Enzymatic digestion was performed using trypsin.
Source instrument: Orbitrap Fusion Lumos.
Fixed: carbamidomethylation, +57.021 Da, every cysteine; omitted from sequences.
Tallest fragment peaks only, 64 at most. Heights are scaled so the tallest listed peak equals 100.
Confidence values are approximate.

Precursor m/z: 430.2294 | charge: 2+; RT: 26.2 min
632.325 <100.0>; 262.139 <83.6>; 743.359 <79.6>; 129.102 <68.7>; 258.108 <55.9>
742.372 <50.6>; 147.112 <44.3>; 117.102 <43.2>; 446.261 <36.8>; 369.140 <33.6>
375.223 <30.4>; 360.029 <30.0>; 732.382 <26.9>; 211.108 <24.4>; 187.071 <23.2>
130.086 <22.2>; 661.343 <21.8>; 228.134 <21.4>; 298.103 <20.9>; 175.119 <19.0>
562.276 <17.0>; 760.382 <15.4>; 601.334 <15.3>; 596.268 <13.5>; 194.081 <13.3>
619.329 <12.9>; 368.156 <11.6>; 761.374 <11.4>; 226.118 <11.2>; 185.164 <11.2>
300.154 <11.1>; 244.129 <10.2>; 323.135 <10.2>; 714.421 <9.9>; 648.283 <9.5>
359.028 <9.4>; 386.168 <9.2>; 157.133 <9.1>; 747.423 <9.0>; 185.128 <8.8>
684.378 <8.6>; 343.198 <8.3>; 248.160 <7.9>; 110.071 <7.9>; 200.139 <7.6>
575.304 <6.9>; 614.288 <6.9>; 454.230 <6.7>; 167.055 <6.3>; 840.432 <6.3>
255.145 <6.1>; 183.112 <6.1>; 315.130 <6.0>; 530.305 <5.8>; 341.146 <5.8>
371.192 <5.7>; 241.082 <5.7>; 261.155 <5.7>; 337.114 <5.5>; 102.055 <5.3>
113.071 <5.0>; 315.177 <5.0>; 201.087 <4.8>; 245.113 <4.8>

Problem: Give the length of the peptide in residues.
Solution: 8 residues.

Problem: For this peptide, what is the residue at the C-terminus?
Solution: Lysine (K).

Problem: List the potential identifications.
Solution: VQGEAIDK
Estimated confidence: 99%
Close rivals: none

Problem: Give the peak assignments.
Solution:
632.325 y6
262.139 y2
743.359 y7-NH3
129.102 y1-H2O
258.108 int GEA
742.372 y7-H2O
147.112 y1
446.261 y4
375.223 y3
211.108 b2-NH3
187.071 int GE
130.086 y1-NH3
228.134 b2
760.382 y7
300.154 int AID
244.129 y2-H2O
386.168 int QGEA
157.133 int AI-CO
185.128 int AI
200.139 a2
575.304 y5
315.130 int QGE
371.192 int GEAI
102.055 E immonium
201.087 int EA
245.113 y2-NH3